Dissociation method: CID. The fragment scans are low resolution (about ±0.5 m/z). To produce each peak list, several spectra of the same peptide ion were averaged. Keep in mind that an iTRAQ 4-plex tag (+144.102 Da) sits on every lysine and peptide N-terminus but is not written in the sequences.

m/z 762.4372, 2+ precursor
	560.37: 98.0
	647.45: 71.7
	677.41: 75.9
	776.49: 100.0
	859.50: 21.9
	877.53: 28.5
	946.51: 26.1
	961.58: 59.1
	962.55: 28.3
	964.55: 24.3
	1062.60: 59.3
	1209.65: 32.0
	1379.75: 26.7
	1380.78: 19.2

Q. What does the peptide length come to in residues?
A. A total of 12 residues.

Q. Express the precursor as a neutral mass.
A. 1522.860 Da, obtained as 2 × (m/z − 1.00728).

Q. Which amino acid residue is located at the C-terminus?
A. Lysine (K).

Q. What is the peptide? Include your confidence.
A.
1) GIFTNVTSPTAK 0.99

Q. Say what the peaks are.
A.
560.37 y4
647.45 y5
961.58 y8
1062.60 y9
1209.65 y10
677.41 b5
776.49 b6
877.53 b7
964.55 b8
859.50 b7-H2O
946.51 b8-H2O
962.55 y8 M+1

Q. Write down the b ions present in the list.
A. b5, b6, b7 and b8.

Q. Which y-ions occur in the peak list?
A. y4, y5, y8, y9 and y10.